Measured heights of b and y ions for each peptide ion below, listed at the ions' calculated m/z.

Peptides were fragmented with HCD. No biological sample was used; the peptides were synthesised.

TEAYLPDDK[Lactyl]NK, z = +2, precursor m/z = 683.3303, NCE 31
788.38 Th / 100 [y_6],
231.10 Th / 61 [b_2],
302.13 Th / 59 [b_3],
147.11 Th / 22 [y_1],
901.46 Th / 22 [y_7],
465.20 Th / 13 [b_4],
1135.56 Th / 11 [y_9],
1064.53 Th / 11 [y_8],
461.27 Th / 11 [y_3],
394.69 Th / 8 [y_6(2+)],
261.16 Th / 7 [y_2],
576.30 Th / 6 [y_4],
553.26 Th / 4 [b_9(2+)],
1264.61 Th / 3 [y_10],
691.33 Th / 2 [y_5],
578.28 Th / 2 [b_5],
568.29 Th / 2 [y_9(2+)],
1105.50 Th / 1 [b_9],
451.23 Th / 1 [y_7(2+)],
1219.55 Th / 1 [b_10]

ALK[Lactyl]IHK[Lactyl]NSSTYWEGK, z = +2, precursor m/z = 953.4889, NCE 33
385.24 Th / 100 [b_3],
204.13 Th / 62 [y_2],
1271.59 Th / 38 [y_10],
1071.47 Th / 35 [y_9],
635.39 Th / 34 [b_5],
1408.65 Th / 32 [y_11],
704.83 Th / 32 [y_11(2+)],
147.11 Th / 32 [y_1],
333.18 Th / 28 [y_3],
519.26 Th / 27 [y_4],
835.50 Th / 22 [b_6],
1387.72 Th / 20 [b_11],
1521.73 Th / 19 [y_12],
861.43 Th / 19 [y_13(2+)],
949.55 Th / 17 [b_7],
682.32 Th / 16 [y_5],
1224.66 Th / 14 [b_10],
1036.58 Th / 12 [b_8],
761.37 Th / 10 [y_12(2+)],
783.37 Th / 9 [y_6],
1702.84 Th / 9 [b_13]

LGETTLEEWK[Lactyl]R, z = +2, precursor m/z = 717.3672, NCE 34
175.12 Th / 100 [y_1],
932.48 Th / 33 [y_6],
1134.58 Th / 23 [y_8],
171.11 Th / 20 [b_2],
819.40 Th / 19 [y_5],
1033.53 Th / 17 [y_7],
561.31 Th / 11 [y_3],
1320.64 Th / 9 [y_10],
690.36 Th / 7 [y_4],
1263.62 Th / 6 [y_9]

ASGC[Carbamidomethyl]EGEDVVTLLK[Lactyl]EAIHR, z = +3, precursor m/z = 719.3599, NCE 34
1152.67 Th / 100 [y_9],
825.46 Th / 83 [y_6],
938.54 Th / 75 [y_7],
1251.74 Th / 59 [y_10],
826.45 Th / 59 [y_14(2+)],
625.34 Th / 51 [y_5],
1051.63 Th / 51 [y_8],
175.12 Th / 42 [y_1],
312.18 Th / 39 [y_2],
496.30 Th / 26 [y_4],
159.08 Th / 26 [b_2],
890.98 Th / 24 [y_15(2+)],
425.26 Th / 18 [y_3],
576.84 Th / 13 [y_9(2+)],
733.42 Th / 13 [y_12(2+)],
1350.81 Th / 10 [y_11],
413.23 Th / 9 [y_6(2+)],
1465.84 Th / 9 [y_12],
469.77 Th / 7 [y_7(2+)],
216.10 Th / 5 [b_3],
526.32 Th / 5 [y_8(2+)],
626.37 Th / 4 [y_10(2+)],
797.94 Th / 4 [y_13(2+)]

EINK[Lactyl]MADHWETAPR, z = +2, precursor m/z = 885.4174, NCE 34
896.44 Th / 100 [y_7],
1082.50 Th / 95 [y_9],
1213.54 Th / 94 [y_10],
175.12 Th / 84 [y_1],
272.17 Th / 51 [y_2],
759.37 Th / 44 [b_6],
759.38 Th / 44 [y_6],
444.26 Th / 39 [y_4],
1011.46 Th / 36 [b_8],
1011.46 Th / 36 [y_8],
764.35 Th / 34 [y_12(2+)],
573.30 Th / 25 [y_5],
243.13 Th / 24 [b_2],
1413.66 Th / 24 [y_11],
357.18 Th / 22 [b_3],
557.29 Th / 22 [b_4],
343.21 Th / 21 [y_3]

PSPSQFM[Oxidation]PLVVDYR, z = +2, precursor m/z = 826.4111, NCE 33
338.18 Th / 100 [y_2],
861.48 Th / 99 [y_7],
185.09 Th / 24 [b_2],
1008.52 Th / 19 [y_8],
1155.59 Th / 19 [y_9],
734.37 Th / 17 [y_12(2+)],
552.28 Th / 14 [y_4],
175.12 Th / 12 [y_1],
651.35 Th / 10 [y_5],
453.21 Th / 9 [y_3],
1370.68 Th / 7 [y_11],
764.43 Th / 5 [y_6],
1283.65 Th / 5 [y_10],
1467.73 Th / 5 [y_12],
644.30 Th / 4 [b_6],
497.24 Th / 4 [b_5],
369.18 Th / 3 [b_4],
791.34 Th / 3 [b_7],
777.88 Th / 3 [y_13(2+)],
431.25 Th / 3 [y_7(2+)],
1314.64 Th / 2 [b_12],
504.76 Th / 1 [y_8(2+)],
1001.48 Th / 1 [b_9],
282.14 Th / 1 [b_3],
1554.76 Th / 1 [y_13],
1100.54 Th / 1 [b_10],
642.33 Th / 1 [y_10(2+)],
685.84 Th / 1 [y_11(2+)],
888.39 Th / 1 [b_8],
1199.61 Th / 1 [b_11],
578.30 Th / 1 [y_9(2+)]